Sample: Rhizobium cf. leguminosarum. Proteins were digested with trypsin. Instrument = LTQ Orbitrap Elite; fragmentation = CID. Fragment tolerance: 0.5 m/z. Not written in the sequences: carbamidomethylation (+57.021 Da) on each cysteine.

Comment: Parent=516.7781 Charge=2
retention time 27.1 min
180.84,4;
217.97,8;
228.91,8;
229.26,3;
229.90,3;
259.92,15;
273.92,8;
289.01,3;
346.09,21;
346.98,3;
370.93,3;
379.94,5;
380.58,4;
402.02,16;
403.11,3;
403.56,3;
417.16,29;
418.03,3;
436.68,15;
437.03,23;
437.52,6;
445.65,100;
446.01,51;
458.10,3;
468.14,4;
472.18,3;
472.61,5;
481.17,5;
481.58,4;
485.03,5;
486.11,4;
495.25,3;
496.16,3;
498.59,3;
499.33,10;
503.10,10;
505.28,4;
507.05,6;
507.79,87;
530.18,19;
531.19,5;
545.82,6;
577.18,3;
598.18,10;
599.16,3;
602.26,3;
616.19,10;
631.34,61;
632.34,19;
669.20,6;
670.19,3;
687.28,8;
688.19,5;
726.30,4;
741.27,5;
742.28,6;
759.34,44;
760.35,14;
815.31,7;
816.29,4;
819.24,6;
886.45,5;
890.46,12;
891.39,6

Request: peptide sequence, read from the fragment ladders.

From precursor m/z 516.7781 and charge 2+, the neutral mass comes to 1031.542 Da.

The y ladder begins at 19.018 (water plus a proton) and is read from the C-terminus:
y2 217.97: +198.95 = a mass that would fit A + K/Q
y3 289.01: +71.04 = A
y4 346.09: +57.08 = G
y5 417.16: +71.07 = A
y6 530.18: +113.02 = L/I
y7 631.34: +101.16 = T
y8 759.34: +128.00 = K/Q
y9 890.46: +131.12 = M
From the final y ion to the whole peptide (MH+): 142.09 = possibly A + A

b-ion ladder, read starting at the N-terminus, from a single proton (1.007):
b? 273.92: +272.91 = a mass that would fit C(+57.02) + L/I, or S + W
b? 402.02: +128.10 = K/Q
b? 503.10: +101.08 = T
b? 616.19: +113.09 = L/I
b? 687.28: +71.09 = A
b? 815.31: +128.03 = a mass that would fit K/Q, or A + G
b? 886.45: +71.14 = A
Step from the final b ion to the whole peptide (MH+ - H2O): 128.09 = K/Q

From these steps alone: [142.09 Da]M(K/Q)TLAGAA(K/Q). L = Leu or Ile.

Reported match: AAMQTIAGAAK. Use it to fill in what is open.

AA accounts for the 142.09 gap (calc. 142.074).
The whole peptide comes to 1031.543 Da, against 1031.542 measured.

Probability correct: 99%
Marked peaks: {"217.97": "y2", "289.01": "y3", "346.09": "y4", "417.16": "y5", "530.18": "y6", "631.34": "y7", "759.34": "y8", "890.46": "y9", "445.65": "y9 2+", "481.17": "y10 2+", "273.92": "b3", "402.02": "b4", "503.10": "b5", "616.19": "b6", "687.28": "b7", "815.31": "b9", "886.45": "b10", "741.27": "y8-H2O", "742.28": "y8-NH3", "436.68": "y9-H2O 2+", "485.03": "b5-H2O", "598.18": "b6-H2O", "669.20": "b7-H2O", "726.30": "b8-H2O", "507.79": "precursor-H2O 2+", "403.11": "b4 M+1", "418.03": "y5 M+1", "531.19": "y6 M+1", "632.34": "y7 M+1", "760.35": "y8 M+1", "816.29": "b9 M+1", "891.39": "y9 M+1"}